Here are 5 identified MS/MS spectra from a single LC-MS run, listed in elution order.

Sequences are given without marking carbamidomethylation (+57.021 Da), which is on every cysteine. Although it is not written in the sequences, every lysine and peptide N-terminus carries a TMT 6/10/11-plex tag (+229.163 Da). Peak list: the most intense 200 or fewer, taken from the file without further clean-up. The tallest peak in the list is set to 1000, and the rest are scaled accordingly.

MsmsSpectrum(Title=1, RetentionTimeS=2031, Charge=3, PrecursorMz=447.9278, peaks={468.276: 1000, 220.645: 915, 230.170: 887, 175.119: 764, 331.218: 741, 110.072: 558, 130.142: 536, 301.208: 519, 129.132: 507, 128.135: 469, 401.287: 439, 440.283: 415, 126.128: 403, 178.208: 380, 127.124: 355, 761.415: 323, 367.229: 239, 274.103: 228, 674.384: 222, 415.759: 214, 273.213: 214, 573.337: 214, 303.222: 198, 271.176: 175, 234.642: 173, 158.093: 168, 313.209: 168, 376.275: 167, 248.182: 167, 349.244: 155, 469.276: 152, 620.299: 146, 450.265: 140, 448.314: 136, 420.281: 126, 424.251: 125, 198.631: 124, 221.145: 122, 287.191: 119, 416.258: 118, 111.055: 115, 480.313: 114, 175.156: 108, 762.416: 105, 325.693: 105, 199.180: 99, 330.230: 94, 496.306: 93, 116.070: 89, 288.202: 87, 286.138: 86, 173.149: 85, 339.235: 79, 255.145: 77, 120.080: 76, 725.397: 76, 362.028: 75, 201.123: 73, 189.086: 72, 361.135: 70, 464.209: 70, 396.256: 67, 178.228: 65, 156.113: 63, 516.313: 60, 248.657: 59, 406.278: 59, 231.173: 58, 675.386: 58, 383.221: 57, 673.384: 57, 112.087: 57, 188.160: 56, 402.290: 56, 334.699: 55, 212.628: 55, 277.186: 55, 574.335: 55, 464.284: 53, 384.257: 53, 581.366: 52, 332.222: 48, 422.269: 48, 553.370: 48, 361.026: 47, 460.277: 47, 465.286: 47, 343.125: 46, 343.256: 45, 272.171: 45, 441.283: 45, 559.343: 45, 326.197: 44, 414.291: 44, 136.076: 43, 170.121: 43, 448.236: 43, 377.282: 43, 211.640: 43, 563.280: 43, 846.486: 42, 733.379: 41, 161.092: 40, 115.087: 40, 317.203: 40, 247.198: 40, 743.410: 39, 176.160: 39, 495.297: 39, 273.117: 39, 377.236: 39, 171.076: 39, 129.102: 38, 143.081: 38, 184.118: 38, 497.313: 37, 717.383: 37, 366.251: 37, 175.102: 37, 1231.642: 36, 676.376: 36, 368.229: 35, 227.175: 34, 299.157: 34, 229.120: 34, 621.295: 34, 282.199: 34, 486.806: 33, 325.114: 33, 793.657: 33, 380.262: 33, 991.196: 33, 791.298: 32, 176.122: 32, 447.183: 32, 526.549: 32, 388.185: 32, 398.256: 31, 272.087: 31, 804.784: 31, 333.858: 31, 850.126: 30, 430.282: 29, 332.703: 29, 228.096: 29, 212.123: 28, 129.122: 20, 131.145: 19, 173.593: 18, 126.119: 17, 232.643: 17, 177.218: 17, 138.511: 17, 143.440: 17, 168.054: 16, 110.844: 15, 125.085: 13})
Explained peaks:
- 175.119: y1 +R
- 288.202: y2 +L
- 401.287: y3 +L
- 516.313: y4 +D
- 573.337: y5 +G
- 674.384: y6 +T
- 761.415: y7 +S
- 331.218: b1 +T
- 468.276: b2 +H
- 234.642: b2^2
- 581.366: b3 +L
- 334.699: b4^2 +S
- 158.093: y1-NH3
- 271.176: y2-NH3
- 384.257: y3-NH3
- 743.410: y7-H2O
- 450.265: b2-H2O
- 325.693: b4-H2O^2
- 303.222: a1
- 440.283: a2
- 553.370: a3
- 161.092: internal-ST-CO
- 171.076: internal-ST-H2O
- 189.086: internal-ST
- 199.180: internal-LL-CO
- 201.123: internal-LS
- 227.175: internal-LL
- 229.120: internal-DL
- 274.103: internal-TGD
- 286.138: internal-GDL
- 361.135: internal-STGD
- 110.072: Imm-H
- 112.087: Imm-R-NH3
- 230.170: whole tag
- 126.119: tag reporter
- 126.128: tag reporter
- 127.124: tag reporter
- 128.135: tag reporter
- 129.132: tag reporter
- 130.142: tag reporter
- 131.145: tag reporter
- 176.122: y1+i
- 231.173: whole tag+i
- 326.197: b4-H2O^2+i
- 332.222: b1+i
- 402.290: y3+i
- 441.283: a2+i
- 469.276: b2+i
- 574.335: y5+i
- 675.386: y6+i
- 762.416: y7+i
Best match: THLSTGDLLR (confidence 99%)

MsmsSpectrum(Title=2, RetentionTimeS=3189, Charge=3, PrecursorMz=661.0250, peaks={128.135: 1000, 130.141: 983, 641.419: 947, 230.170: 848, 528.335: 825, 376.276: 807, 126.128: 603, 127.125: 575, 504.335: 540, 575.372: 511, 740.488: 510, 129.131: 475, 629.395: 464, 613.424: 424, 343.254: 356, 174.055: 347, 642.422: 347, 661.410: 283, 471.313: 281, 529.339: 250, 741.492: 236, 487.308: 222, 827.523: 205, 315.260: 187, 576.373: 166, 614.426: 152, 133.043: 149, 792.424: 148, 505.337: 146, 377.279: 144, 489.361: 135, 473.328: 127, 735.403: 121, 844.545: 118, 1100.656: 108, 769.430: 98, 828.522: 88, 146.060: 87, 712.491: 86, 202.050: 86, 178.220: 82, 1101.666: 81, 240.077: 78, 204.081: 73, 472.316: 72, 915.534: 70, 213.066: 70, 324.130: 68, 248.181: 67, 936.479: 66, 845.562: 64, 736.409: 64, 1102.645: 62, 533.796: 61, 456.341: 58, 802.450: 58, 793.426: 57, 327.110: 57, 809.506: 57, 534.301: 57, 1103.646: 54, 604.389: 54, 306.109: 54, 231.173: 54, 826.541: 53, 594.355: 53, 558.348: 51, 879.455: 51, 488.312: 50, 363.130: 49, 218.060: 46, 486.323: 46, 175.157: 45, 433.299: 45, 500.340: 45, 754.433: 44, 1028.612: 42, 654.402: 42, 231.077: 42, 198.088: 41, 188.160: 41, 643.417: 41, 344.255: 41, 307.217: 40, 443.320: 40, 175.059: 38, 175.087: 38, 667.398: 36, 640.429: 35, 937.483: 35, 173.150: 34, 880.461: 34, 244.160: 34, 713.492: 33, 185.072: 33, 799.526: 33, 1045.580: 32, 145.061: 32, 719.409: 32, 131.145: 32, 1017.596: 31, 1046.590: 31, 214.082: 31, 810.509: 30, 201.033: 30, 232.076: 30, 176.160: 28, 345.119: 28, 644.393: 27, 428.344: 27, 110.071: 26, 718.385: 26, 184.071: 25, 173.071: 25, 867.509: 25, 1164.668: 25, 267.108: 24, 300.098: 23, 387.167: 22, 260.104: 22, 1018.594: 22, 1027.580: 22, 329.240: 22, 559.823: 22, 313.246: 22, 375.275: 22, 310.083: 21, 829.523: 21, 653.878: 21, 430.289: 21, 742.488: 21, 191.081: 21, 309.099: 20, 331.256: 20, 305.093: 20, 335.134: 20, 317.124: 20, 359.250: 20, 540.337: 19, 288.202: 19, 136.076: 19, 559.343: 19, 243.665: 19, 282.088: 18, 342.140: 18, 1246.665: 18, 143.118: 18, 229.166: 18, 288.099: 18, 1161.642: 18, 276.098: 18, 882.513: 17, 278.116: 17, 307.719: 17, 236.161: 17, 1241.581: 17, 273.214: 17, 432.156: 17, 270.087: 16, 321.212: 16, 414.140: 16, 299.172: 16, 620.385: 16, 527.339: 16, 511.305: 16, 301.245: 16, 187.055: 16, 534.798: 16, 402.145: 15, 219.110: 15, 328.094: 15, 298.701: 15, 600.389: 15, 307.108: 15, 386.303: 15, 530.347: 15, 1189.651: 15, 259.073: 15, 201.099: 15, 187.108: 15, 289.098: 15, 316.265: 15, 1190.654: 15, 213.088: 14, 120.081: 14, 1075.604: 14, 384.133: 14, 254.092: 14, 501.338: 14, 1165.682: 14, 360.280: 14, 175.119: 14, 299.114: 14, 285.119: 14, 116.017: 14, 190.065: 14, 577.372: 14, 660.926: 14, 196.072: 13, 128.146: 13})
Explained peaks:
- 376.276: y1 +K
- 504.335: y2 +Q
- 575.372: y3 +A
- 735.403: y4 +C
- 792.424: y5 +G
- 879.455: y6 +S
- 936.479: y7 +G
- 1241.581: y9 +SW[Dioxidation]
- 343.254: b1 +L
- 471.313: b2 +Q
- 528.335: b3 +G
- 641.419: b4 +I
- 740.488: b5 +V
- 827.523: b6 +S
- 1045.580: b7 +W[Dioxidation]
- 1189.651: b9 +GS
- 1246.665: b10 +G
- 359.250: y1-NH3
- 486.323: y2-H2O
- 487.308: y2-NH3
- 244.160: y2-NH3^2
- 558.348: y3-NH3
- 511.305: b3-NH3
- 809.506: b6-H2O
- 1027.580: b7-H2O
- 315.260: a1
- 443.320: a2
- 500.340: a3
- 613.424: a4
- 712.491: a5
- 799.526: a6
- 1017.596: a7
- 1161.642: a9
- 145.061: internal-GS
- 187.108: internal-VS
- 190.065: internal-GC-CO
- 204.081: internal-CA-CO
- 218.060: internal-GC
- 232.076: internal-CA
- 276.098: internal-W[Dioxidation]G
- 278.116: internal-SW[Dioxidation]-CO
- 288.099: internal-SW[Dioxidation]-H2O
- 289.098: internal-GCA
- 299.172: internal-QGI
- 305.093: internal-SGC
- 306.109: internal-SW[Dioxidation]
- 345.119: internal-SW[Dioxidation]G-H2O
- 363.130: internal-SW[Dioxidation]G
- 133.043: Imm-C(cam)
- 230.170: whole tag
- 126.128: tag reporter
- 127.125: tag reporter
- 128.135: tag reporter
- 129.131: tag reporter
- 130.141: tag reporter
- 131.145: tag reporter
- 231.173: whole tag+i
- 316.265: a1+i
- 344.255: b1+i
- 377.279: y1+i
- 472.316: b2+i
- 488.312: y2-NH3+i
- 505.337: y2+i
- 529.339: b3+i
- 530.347: b3+2i
- 576.373: y3+i
- 577.372: y3+2i
- 614.426: a4+i
- 642.422: b4+i
- 713.492: a5+i
- 736.409: y4+i
- 741.492: b5+i
- 793.426: y5+i
- 810.509: b6-H2O+i
- 828.522: b6+i
- 829.523: b6+2i
- 880.461: y6+i
- 937.483: y7+i
- 1018.594: a7+i
- 1046.590: b7+i
- 1190.654: b9+i
Best match: LQGIVSW[Dioxidation]GSGCAQK (confidence 90%)

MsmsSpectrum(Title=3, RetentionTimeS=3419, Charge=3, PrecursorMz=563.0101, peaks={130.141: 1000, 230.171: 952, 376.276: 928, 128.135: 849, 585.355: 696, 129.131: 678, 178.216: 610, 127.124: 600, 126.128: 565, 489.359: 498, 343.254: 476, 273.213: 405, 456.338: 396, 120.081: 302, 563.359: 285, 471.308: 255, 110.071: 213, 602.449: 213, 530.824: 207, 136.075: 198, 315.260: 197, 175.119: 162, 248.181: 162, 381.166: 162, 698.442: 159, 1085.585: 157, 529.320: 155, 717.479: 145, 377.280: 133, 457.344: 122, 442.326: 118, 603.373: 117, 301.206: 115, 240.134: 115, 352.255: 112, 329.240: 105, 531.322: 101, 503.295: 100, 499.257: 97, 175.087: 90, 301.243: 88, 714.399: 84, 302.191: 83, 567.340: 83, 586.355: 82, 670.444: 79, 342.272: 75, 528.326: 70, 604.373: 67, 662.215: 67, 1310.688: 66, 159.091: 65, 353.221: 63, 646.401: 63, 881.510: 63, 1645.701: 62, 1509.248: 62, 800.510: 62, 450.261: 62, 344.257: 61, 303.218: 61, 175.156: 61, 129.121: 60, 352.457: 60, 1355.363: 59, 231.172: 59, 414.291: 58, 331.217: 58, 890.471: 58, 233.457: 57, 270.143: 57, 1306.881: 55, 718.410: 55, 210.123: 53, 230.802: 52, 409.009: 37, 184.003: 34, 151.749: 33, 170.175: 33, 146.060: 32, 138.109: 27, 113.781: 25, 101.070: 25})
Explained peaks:
- 376.276: y1 +K
- 489.359: y2 +L
- 602.449: y3 +L
- 717.479: y4 +D
- 343.254: b1 +L
- 471.308: b2 +Q
- 585.355: b3 +N
- 698.442: b4 +L
- 1085.585: b8
- 567.340: b3-H2O
- 881.510: b6-H2O
- 315.260: a1
- 670.444: a4
- 101.070: Imm-Q
- 230.171: whole tag
- 126.128: tag reporter
- 127.124: tag reporter
- 128.135: tag reporter
- 129.131: tag reporter
- 130.141: tag reporter
- 231.172: whole tag+i
- 344.257: b1+i
- 377.280: y1+i
- 586.355: b3+i
Best match: LQNLNSADLLK (confidence 99%)

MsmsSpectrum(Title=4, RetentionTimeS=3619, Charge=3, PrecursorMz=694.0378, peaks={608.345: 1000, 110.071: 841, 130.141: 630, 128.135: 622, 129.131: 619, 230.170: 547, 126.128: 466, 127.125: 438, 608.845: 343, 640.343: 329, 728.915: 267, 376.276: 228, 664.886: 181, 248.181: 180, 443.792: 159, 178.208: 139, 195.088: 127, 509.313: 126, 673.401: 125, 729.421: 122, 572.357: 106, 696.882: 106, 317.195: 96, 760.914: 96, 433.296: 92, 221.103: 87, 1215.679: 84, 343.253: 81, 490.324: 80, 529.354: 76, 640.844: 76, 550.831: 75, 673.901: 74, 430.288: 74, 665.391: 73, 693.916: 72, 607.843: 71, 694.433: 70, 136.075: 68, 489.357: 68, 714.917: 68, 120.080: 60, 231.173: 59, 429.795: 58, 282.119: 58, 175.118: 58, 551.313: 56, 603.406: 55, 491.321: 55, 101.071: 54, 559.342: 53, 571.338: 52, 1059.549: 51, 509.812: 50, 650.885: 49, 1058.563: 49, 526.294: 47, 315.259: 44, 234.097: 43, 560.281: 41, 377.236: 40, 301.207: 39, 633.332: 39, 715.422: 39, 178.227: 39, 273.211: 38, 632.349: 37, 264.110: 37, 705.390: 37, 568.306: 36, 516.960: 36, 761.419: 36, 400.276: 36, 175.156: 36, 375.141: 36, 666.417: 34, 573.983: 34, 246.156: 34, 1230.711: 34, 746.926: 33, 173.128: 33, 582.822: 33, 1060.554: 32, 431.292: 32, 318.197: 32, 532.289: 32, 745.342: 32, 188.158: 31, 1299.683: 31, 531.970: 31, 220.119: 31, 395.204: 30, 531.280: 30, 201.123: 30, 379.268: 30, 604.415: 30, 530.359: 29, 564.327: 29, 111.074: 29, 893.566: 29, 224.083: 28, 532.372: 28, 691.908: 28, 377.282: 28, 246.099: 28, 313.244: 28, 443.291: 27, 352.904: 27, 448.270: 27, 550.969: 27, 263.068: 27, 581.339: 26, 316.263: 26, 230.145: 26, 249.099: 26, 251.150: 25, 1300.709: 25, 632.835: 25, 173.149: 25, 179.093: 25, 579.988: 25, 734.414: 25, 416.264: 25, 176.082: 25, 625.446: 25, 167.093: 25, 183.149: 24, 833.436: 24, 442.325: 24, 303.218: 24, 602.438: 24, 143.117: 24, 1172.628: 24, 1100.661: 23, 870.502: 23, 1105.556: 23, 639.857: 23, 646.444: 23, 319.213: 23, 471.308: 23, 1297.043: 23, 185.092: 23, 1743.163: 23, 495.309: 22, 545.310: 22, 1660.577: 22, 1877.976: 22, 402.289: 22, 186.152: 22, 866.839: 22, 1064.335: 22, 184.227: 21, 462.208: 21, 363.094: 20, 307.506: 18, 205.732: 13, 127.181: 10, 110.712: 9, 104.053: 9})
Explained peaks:
- 560.281: y5
- 343.253: b1 +L
- 379.268: b3^2 +KG
- 443.792: b4^2 +E
- 509.313: b5^2 +M
- 582.822: b6^2 +M[Oxidation]
- 640.343: b7^2 +D
- 696.882: b8^2 +L
- 760.914: b9^2 +Q
- 1215.679: b7-CH4SO
- 315.259: a1
- 264.110: internal-HGS-H2O
- 282.119: internal-HGS
- 395.204: internal-HGSL
- 101.071: Imm-Q
- 104.053: Imm-M
- 110.071: Imm-H
- 120.080: Imm-F
- 230.170: whole tag
- 126.128: tag reporter
- 127.125: tag reporter
- 128.135: tag reporter
- 129.131: tag reporter
- 130.141: tag reporter
- 111.074: Imm-H+i
- 231.173: whole tag+i
- 509.812: b5^2+i
- 640.844: b7^2+i
- 761.419: b9^2+i
Best match: LKGEMM[Oxidation]DLQHGSLF (confidence 90%) / LKGEM[Oxidation]MDLQHGSLF (confidence 5%)
The site of the modification is ambiguous.

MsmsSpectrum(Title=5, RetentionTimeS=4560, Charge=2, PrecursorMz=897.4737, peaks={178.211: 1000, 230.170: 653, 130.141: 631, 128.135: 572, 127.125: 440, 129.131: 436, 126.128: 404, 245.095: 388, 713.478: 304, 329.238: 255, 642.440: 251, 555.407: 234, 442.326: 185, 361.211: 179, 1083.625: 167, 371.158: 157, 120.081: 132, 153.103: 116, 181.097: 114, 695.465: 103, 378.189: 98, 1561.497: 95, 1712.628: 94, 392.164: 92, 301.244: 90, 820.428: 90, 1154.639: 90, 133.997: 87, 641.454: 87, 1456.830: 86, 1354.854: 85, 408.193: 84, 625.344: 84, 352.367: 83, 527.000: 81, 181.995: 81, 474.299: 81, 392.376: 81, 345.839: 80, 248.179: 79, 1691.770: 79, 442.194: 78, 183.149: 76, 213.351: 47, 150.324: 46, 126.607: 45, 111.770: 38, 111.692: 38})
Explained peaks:
- 329.238: b1 +V
- 442.326: b2 +I
- 555.407: b3 +I
- 642.440: b4 +S
- 713.478: b5 +A
- 1083.625: b9
- 695.465: b5-H2O
- 301.244: a1
- 371.158: internal-PSAD
- 392.164: internal-PM[Oxidation]F
- 442.194: internal-PSADA
- 120.081: Imm-F
- 230.170: whole tag
- 126.128: tag reporter
- 127.125: tag reporter
- 128.135: tag reporter
- 129.131: tag reporter
- 130.141: tag reporter
Best match: VIISAPSADAPM[Oxidation]FVM (confidence 85%) / VIISAPSADAPMFVM[Oxidation] (confidence 10%) / VIISAPSADAP[Oxidation]MFVM (confidence 5%)
The site of the modification is ambiguous.

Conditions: The sample was sourced from Mus musculus. Sample details: run type: fraction series; material: soleus muscle. Enzymatic digestion was performed using trypsin. Spectra were acquired by HCD fragmentation; the instrument was LTQ Orbitrap Elite.